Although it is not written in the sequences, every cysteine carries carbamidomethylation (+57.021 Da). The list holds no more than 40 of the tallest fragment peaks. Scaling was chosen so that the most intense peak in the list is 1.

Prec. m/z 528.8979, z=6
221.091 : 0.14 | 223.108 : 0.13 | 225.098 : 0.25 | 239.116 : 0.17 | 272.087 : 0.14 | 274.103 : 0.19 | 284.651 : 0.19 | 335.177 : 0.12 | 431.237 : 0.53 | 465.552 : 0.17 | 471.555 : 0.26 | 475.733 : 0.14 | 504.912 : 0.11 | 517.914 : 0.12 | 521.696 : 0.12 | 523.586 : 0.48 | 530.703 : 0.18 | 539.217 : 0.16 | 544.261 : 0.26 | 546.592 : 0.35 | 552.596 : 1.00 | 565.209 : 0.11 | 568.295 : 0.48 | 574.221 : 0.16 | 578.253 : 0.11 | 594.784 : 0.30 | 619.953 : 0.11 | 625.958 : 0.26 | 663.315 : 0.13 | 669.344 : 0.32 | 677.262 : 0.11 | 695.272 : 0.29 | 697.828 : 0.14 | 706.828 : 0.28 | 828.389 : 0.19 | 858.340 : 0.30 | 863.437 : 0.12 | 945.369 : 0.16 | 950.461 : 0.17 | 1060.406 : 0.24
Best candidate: R[Deamidated]GSGHSEYSDSEGYSGVSHTHSGHTHGQAR
Posterior probability: 40%
Other candidates: something else, probability 60%
Neutral mass: 3167.344 Da
Identified fragments: 431.237 y4; 568.295 y5; 284.651 y5 2+; 669.344 y6; 335.177 y6 2+; 950.461 y9; 475.733 y9 2+; 544.261 y10 2+; 594.784 y11 2+; 663.315 y12 2+; 706.828 y13 2+; 471.555 y13 3+; 523.586 y15 3+; 828.389 y16 2+; 552.596 y16 3+; 625.958 y18 3+; 539.217 b10 2+; 697.828 y13-H2O 2+; 695.272 b7-NH3; 858.340 b8-NH3; 945.369 b9-NH3; 1060.406 b10-NH3; 530.703 b10-NH3 2+; 574.221 b11-NH3 2+; 221.091 internal-GY; 225.098 internal-HS; 239.116 internal-HT; 274.103 internal-SEG

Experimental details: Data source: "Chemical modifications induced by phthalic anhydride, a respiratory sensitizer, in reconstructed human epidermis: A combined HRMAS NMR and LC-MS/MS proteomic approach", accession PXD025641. The sample was taken from Homo sapiens. The digest was prepared with trypsin. Measured on Q Exactive HF.